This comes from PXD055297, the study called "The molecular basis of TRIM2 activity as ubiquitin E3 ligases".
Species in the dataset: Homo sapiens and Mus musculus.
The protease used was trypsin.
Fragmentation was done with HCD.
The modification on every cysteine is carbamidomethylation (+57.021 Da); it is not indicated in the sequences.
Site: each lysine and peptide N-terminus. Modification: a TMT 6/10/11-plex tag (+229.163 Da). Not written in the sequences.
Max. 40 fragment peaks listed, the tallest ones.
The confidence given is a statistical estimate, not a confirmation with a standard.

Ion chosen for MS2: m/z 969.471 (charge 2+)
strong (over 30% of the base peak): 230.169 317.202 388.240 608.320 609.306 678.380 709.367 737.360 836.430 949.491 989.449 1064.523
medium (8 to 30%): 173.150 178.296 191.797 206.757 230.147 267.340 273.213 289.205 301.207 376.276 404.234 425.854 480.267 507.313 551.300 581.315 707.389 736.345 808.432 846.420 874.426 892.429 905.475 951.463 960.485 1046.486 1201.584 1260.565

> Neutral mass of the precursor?
1936.927 Da, obtained as 2 × (m/z − 1.00728).

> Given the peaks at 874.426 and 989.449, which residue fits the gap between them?
The separation is 115.023, consistent with asparagine (N) with deamidation at residue mass 115.027.

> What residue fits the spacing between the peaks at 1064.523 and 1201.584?
Gap: 137.061 | Match: histidine (H) | Residue mass: 137.059

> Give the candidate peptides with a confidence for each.
SYEQHN(deam)GVDGNMK [99%]

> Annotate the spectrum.
intact tag (230.169) | a1 (289.205) | b1 (317.202) | y1 (376.276) | b2 (480.267) | y2 (507.313) | a3 (581.315) | b3 (609.306) | y4 (678.380) | a4 (709.367) | b4 (737.360) | b5 (874.426) | y7 (949.491) | b6 (989.449) | b7 (1046.486) | y8 (1064.523) | y9 (1201.584) | b9 (1260.565)

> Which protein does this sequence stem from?
Metastasis-associated protein MTA1 (MTA1, Q13330, Homo sapiens), residues 584 to 596; it is shared, with other genes numbering 1.

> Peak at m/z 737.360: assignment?
The ion at m/z 737.360 is b4, corresponding to the first 4 residues (SYEQ), charge 1+.

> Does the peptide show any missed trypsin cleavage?
Zero.

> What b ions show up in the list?
b1, b2, b3, b4, b5, b6, b7 and b9.